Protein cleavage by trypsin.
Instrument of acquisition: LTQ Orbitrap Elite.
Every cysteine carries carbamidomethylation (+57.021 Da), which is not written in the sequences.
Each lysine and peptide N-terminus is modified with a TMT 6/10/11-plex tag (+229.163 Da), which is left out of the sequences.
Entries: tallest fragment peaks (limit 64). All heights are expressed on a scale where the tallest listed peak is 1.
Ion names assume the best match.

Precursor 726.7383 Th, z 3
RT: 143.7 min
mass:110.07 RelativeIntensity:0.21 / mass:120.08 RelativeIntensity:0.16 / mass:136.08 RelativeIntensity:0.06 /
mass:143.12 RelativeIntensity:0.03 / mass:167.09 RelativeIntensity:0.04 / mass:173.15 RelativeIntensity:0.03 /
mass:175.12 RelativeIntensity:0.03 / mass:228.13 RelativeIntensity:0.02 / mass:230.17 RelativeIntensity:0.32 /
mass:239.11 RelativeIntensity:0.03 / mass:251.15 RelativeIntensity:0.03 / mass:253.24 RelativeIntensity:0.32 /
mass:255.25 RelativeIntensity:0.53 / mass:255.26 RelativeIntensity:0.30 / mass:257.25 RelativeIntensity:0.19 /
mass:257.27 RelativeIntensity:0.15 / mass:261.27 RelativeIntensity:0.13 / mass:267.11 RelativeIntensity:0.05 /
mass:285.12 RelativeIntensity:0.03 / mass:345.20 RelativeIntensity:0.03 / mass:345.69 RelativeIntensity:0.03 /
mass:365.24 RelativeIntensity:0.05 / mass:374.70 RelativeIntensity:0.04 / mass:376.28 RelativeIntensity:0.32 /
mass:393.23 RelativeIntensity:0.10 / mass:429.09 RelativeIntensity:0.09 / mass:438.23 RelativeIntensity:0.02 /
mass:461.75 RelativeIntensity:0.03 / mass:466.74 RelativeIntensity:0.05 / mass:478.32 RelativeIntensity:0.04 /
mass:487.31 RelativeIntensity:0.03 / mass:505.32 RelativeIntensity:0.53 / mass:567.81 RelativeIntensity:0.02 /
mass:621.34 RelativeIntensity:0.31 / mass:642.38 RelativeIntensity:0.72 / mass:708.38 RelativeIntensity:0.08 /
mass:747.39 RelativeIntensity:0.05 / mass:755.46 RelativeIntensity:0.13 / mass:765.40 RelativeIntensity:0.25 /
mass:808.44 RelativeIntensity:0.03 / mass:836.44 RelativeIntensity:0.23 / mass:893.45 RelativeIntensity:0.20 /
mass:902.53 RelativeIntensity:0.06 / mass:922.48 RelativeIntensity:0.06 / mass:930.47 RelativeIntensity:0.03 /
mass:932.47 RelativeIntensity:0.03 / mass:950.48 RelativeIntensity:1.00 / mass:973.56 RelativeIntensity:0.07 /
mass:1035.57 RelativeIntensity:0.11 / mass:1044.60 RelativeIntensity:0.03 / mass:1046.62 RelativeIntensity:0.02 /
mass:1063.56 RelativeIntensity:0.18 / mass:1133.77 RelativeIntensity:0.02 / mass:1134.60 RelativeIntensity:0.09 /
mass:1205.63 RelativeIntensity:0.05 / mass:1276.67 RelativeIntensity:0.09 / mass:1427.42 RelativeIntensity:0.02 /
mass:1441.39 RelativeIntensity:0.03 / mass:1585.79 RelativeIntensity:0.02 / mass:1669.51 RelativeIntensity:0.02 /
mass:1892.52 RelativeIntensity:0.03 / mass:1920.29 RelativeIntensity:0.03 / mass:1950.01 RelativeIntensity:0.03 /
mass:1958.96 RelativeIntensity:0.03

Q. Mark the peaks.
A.
  110.07 imm(H)
  120.08 imm(F)
  136.08 imm(Y)
  228.13 internal GGL
  230.17 whole tag
  239.11 internal HE-CO
  251.15 internal IH
  267.11 internal HE
  365.24 a1
  376.28 y1
  393.23 b1
  478.32 a2
  487.31 y2-H2O
  505.32 y2
  621.34 b3
  642.38 y3
  708.38 b4
  747.39 b5-H2O
  755.46 y4
  765.40 b5
  808.44 a6
  836.44 b6
  893.45 b7
  902.53 y5
  922.48 a8
  932.47 b8-H2O
  950.48 b8
  973.56 y6
  1035.57 a9
  1044.60 y7
  1063.56 b9
  1134.60 b10
  1205.63 b11
  1276.67 b12

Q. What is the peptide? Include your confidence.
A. YLN[+0.9840]SGAGGLAAAFIHEK
Confidence in the match: very strong

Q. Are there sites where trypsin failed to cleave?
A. The peptide contains none.